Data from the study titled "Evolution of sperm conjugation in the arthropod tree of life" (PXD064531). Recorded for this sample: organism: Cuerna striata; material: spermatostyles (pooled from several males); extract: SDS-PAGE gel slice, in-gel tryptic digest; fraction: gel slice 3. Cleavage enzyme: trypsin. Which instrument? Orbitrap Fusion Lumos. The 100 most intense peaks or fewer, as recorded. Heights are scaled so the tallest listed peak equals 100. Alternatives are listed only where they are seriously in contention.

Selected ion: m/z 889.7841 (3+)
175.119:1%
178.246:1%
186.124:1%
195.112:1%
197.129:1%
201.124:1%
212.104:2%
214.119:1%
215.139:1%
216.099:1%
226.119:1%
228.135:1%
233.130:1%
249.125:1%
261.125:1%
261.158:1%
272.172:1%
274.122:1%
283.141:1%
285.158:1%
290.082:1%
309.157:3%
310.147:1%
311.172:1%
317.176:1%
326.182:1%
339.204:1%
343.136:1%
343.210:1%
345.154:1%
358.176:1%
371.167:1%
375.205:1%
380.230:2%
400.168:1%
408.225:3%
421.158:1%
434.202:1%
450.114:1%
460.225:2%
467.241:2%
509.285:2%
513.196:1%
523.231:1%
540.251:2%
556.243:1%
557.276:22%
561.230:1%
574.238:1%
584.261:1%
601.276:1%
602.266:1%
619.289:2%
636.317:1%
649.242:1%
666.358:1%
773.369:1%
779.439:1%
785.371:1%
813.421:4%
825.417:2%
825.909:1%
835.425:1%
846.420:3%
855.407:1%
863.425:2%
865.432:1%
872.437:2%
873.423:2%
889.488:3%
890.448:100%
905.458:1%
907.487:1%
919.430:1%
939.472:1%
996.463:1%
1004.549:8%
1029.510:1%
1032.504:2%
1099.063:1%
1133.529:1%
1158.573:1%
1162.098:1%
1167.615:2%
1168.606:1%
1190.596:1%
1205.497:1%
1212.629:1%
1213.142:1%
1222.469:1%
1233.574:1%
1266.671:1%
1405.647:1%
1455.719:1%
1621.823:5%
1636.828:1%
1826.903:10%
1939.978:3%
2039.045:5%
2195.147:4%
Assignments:
m/z 175.12: y1
m/z 666.36: y5
m/z 779.44: y6
m/z 907.49: y7
m/z 1004.55: y8
m/z 1167.62: y9
m/z 1266.67: y10
m/z 865.43: y14^2+
m/z 1826.90: y15
m/z 1939.98: y16
m/z 2039.05: y17
m/z 2195.15: y19
m/z 1162.10: y20^2+
m/z 1212.63: y21^2+
m/z 905.46: y15-NH3^2+
m/z 513.20: b5-NH3
m/z 216.10: a2
m/z 339.20: internal PQL
m/z 561.23: internal PPQSE(+21.98)
First choice: QDTQGVVLPPQSEVYPQLYINTR and a sodium ion in place of a proton (+21.982 Da), position not fixed by the fragments 0.90
Observed mass: 2666.330 Da